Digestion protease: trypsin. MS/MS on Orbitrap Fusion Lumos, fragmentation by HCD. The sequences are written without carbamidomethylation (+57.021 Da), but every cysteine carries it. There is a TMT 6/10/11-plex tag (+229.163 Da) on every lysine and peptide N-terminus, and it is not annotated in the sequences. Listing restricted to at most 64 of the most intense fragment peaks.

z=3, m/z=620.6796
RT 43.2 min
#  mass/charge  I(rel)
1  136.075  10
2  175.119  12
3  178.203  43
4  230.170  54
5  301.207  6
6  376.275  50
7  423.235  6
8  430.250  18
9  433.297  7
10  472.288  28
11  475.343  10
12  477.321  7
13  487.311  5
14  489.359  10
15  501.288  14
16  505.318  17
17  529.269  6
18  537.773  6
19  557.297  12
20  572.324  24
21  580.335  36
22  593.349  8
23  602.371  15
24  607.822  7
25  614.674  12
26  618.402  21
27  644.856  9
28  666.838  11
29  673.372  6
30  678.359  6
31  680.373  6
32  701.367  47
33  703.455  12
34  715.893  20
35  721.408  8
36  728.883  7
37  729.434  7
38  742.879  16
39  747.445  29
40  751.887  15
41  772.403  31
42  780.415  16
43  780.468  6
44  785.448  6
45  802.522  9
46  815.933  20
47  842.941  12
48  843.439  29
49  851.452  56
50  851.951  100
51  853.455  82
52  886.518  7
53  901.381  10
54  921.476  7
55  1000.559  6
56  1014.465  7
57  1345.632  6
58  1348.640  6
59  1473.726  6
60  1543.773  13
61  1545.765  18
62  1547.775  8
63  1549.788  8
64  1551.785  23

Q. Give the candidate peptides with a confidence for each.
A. AEAAEAANRELEK
Certainty: near certain, 99%

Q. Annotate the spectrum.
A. 230.170: whole tag; 301.207: b1; 376.275: y1; 430.250: b2; 487.311: y2-H2O; 501.288: b3; 505.318: y2; 557.297: b9^2; 572.324: b4; 580.335: y8^2; 614.674: precursor-H2O^3; 618.402: y3; 644.856: y9^2; 673.372: a5; 678.359: b11^2; 680.373: y10^2; 701.367: b5; 715.893: y11^2; 729.434: y4-H2O; 742.879: b12^2; 747.445: y4; 772.403: b6; 780.415: y12^2; 843.439: b7; 886.518: y5-NH3; 1000.559: y6-NH3

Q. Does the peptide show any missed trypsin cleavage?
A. Missed cleavages: 1; C-terminal to R9.

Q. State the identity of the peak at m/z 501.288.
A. For m/z 501.288, the assignment is b3: the first 3 residues (AEA), charge 1+.

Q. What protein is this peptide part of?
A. Guanylate-binding protein 2 (Gbp2, Q9Z0E6), residues 494 to 506.